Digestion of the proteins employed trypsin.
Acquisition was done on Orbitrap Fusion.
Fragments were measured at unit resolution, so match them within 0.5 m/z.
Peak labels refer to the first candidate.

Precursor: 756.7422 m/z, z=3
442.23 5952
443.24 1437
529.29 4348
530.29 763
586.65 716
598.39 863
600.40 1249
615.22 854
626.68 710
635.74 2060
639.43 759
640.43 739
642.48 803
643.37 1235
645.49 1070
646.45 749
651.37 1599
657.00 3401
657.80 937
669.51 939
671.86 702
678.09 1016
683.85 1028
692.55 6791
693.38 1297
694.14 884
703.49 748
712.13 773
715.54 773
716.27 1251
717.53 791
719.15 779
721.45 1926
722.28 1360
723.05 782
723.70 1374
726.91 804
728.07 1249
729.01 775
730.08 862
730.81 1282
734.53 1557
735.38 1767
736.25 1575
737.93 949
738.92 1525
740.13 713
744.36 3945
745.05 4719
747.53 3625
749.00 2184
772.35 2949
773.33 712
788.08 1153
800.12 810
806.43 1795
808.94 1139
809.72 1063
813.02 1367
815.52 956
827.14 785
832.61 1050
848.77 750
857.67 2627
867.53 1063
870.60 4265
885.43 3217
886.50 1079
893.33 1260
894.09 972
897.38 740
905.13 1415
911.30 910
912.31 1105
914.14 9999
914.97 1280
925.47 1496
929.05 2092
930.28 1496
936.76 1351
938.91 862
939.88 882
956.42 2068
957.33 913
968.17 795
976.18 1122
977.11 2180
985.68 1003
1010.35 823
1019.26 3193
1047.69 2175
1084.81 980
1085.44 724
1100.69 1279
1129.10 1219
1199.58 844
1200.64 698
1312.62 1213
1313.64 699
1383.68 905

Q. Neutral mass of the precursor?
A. By the relation M = (m/z − 1.00728) × 3, M is 2267.205 Da.

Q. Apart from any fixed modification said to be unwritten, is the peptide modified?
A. No, none to report.

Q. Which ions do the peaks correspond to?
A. b(17)²⁺ at 914.14, b(13)²⁺ at 692.55, y(4) at 442.23, y(5) at 529.29, b(16)²⁺ at 870.60, b(7) at 744.36, b(12)²⁺ at 657.00, y(8) at 885.43, b(19)²⁺ at 1019.26, y(7) at 772.35, b(14)²⁺ at 749.00, b(20)²⁺ at 1047.69, y(9) at 956.42, b(15)²⁺ at 806.43, y(4) 13C at 443.24, a(7) at 716.27, b(11)²⁺ at 600.40, b(12) at 1312.62, y(8) 13C at 886.50, y(9) 13C at 957.33, b(13) at 1383.68, b(6) at 615.22, b(11) at 1199.58, y(5) 13C at 530.29, y(7) 13C at 773.33, b(12) 13C at 1313.64, b(11) 13C at 1200.64

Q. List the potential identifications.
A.
1) SIEGLDEIDKVIAIDQSPIGR (99%)

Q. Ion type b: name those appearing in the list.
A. b6, b7, b11, b12, b13, b14, b15, b16, b17, b19 and b20.

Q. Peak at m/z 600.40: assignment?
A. m/z 600.40, ion b(11)²⁺, the first 11 residues (SIEGLDEIDKV), charge 2+.